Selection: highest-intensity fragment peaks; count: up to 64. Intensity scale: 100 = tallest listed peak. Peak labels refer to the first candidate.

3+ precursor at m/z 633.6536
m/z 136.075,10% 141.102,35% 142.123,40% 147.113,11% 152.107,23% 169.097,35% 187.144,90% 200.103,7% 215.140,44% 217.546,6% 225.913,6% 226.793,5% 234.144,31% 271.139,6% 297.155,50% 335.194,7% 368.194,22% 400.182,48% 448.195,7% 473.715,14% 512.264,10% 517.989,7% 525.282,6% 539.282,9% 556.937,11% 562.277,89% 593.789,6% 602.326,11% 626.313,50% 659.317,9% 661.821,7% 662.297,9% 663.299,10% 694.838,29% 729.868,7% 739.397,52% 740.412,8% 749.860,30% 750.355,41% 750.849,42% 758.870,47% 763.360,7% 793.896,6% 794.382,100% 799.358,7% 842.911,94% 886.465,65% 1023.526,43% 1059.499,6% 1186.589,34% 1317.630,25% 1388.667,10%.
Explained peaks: 136.075 = immonium Y, 141.102 = internal PA-CO, 147.113 = y1+, 169.097 = internal PA, 187.144 = a2+, 200.103 = internal AQ, 215.140 = b2+, 234.144 = y2+, 271.139 = internal AQA, 297.155 = internal PAQ, 335.194 = y3+, 368.194 = internal PAQA, 448.195 = internal YHF, 512.264 = y9++, 539.282 = y5+, 562.277 = y15+++, 626.313 = y6+, 659.317 = y11++, 662.297 = internal PAQAMY, 694.838 = y12++, 739.397 = y7+, 749.860 = y13-H2O++, 750.355 = y13-NH3++, 758.870 = y13++, 794.382 = y14++, 842.911 = y15++, 886.465 = y8+, 1023.526 = y9+, 1186.589 = y10+, 1317.630 = y11+, 1388.667 = y12+
Peptide: LTPAQAMYHFLSGFTSK
Estimated confidence: 0.99
Also possible: none
PTMs: none
Chemical formula: C88H131N21O24S
Matched intensity: 80%
Backbone bonds with an ion: 14 of 16
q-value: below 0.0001
Protein: Phosphoenolpyruvate carboxykinase (ATP) (pckA, A1B5Z2)
Species: Paracoccus denitrificans
Residues the ladder does not order: L1-T2, G13-F14

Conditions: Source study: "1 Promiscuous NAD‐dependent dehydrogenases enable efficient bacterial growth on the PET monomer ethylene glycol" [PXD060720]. Organism: Paracoccus denitrificans SD1. Cell pellets lysed in detergent with heat and sonication, reduced (TCEP), alkylated (iodoacetamide), SP3 cleanup and tryptic digest, C18 desalting; nanoLC C18 reversed-phase, Orbitrap, data-independent acquisition. The enzyme used for digestion was trypsin. Which instrument and fragmentation? Orbitrap Exploris 480 and HCD.